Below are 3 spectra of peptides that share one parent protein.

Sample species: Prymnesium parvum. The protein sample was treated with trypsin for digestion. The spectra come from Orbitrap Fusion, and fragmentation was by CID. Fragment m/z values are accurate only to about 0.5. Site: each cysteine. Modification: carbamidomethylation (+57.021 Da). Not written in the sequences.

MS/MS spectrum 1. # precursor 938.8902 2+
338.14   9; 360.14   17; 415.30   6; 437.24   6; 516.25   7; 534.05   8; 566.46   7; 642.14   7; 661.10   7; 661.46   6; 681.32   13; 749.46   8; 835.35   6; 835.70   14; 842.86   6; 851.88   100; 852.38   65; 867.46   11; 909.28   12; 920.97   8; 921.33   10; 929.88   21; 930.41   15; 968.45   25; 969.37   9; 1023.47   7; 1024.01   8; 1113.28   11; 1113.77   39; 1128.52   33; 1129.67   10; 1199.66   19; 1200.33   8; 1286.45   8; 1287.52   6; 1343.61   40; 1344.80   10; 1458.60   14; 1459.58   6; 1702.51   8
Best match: SSPFDGSACTWDEVYR
Confidence in the match: secure
Labelled peaks: y2 338.14, y3 437.24, b5-H2O 516.25, y4 566.46, y5 681.32, b8 749.46, y14-H2O^2+ 842.86, y14^2+ 851.88, y6 867.46, b9 909.28, p-H2O^2+ 929.88, y7 968.45, y7 M+1 969.37, y8 1128.52, y8 M+1 1129.67, y9 1199.66, y10 1286.45, y10 M+1 1287.52, y11 1343.61, y11 M+1 1344.80, y12 1458.60, y12 M+1 1459.58

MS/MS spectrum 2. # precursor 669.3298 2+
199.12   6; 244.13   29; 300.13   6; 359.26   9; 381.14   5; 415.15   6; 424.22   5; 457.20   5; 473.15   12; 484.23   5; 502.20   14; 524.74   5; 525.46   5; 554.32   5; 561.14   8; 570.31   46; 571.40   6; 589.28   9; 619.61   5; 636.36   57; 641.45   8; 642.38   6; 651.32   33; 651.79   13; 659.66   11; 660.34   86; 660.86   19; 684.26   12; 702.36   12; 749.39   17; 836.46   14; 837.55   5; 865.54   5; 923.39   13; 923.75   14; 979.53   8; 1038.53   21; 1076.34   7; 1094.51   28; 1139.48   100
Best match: VVTDSSIYNDPK
Confidence in the match: secure
Labelled peaks: b2 199.12, y2 244.13, b3 300.13, y3 359.26, b4 415.15, y4 473.15, b5-H2O 484.23, b5 502.20, y10^2+ 570.31, b6 589.28, y5 636.36, p-H2O^2+ 660.34, b7-H2O 684.26, b7 702.36, y6 749.39, y7 836.46, y7 M+1 837.55, b8 865.54, y8 923.75, b9 979.53, y9 1038.53, b10-H2O 1076.34, b10 1094.51, y10 1139.48

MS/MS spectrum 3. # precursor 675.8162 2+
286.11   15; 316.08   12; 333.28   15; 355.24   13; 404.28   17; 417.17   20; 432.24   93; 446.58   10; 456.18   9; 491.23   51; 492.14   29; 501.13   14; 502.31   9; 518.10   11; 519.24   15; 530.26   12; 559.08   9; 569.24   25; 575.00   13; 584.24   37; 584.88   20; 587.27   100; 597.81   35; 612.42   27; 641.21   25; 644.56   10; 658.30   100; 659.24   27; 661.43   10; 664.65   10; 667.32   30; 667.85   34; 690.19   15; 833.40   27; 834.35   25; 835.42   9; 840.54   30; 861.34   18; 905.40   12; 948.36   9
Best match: ALM[Oxidation]DAGDGLSAGTR
Confidence in the match: secure
Labelled peaks: y3-NH3 316.08, y3 333.28, y4 404.28, y9^2+ 417.17, y5 491.23, b5 518.10, b6 or y12-H2O^2+ 575.00, y12^2+ 584.24, y6-NH3 587.27, y7 661.43, b7 690.19, y9 833.40

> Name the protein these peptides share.
MIR domain-containing protein (AB1Y20_000761, A0AB34K5R9).